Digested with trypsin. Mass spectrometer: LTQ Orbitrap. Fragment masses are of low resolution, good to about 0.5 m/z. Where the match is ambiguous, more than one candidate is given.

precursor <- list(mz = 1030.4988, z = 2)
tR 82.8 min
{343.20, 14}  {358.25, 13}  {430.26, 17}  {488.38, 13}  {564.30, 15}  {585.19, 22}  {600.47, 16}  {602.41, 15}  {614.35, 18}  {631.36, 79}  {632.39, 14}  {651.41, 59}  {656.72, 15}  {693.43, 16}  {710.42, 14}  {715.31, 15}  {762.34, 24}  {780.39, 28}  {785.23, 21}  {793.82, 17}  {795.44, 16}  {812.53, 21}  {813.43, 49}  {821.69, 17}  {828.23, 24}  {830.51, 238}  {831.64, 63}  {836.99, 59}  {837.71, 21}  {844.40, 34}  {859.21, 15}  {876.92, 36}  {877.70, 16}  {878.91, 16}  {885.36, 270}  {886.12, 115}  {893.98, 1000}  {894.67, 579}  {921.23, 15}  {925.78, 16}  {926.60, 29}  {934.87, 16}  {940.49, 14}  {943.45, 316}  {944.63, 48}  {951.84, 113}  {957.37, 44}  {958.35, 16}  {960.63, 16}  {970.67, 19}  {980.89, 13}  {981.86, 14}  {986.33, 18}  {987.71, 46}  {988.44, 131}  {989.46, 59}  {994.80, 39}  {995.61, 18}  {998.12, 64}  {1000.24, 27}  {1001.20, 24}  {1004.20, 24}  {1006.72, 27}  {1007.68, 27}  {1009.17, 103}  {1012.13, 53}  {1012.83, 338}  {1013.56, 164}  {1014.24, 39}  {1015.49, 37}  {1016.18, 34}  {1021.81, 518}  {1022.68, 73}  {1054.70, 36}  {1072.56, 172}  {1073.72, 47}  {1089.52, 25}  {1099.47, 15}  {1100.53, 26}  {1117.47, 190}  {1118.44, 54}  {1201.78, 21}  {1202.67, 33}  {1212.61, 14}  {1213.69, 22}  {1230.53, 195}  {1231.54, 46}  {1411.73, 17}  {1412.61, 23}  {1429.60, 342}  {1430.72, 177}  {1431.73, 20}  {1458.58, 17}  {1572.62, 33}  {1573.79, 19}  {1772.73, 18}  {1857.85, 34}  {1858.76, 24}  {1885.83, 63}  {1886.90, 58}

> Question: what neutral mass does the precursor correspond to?
2058.983 Da, calculated as (m/z − 1.00728) × 2.

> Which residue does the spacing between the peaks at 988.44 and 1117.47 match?
The gap equals 129.03 and corresponds to glutamate (E), which has a residue mass of 129.04.

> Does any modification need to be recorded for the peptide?
No, none.

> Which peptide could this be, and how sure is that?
{"ASDNSRPMEEIPMNSIIR": "secure, 99%"}

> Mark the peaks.
631.36  b6
632.39  b6+i
812.53  y7-H2O
813.43  y7-NH3
830.51  y7
831.64  y7+i
836.99  y14²⁺
885.36  y15-H2O²⁺ or y15-NH3²⁺
893.98  y15²⁺
926.60  y8-NH3
943.45  y8
944.63  y8+i
951.84  y16²⁺
988.44  b9
989.46  b9+i
1021.81  precursor-H2O²⁺
1054.70  y9-H2O
1072.56  y9
1073.72  y9+i
1089.52  a10
1099.47  b10-H2O
1100.53  b10-NH3
1117.47  b10
1118.44  b10+i
1230.53  b11
1231.54  b11+i
1412.61  y12-NH3
1429.60  y12
1430.72  y12+i
1458.58  b13
1572.62  b14
1573.79  b14+i
1857.85  a17
1885.83  b17
1886.90  b17+i

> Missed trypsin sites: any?
No site was missed.

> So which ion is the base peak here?
Ion: y15²⁺. m/z: 893.98. Corresponds to the last 15 residues (NSRPMEEIPMNSIIR), charge 2+.

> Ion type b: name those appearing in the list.
b6, b9, b10, b11, b13, b14 and b17.

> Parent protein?
Vacuolar protein sorting-associated protein 29 (VPS29, P38759), residues 78 to 95.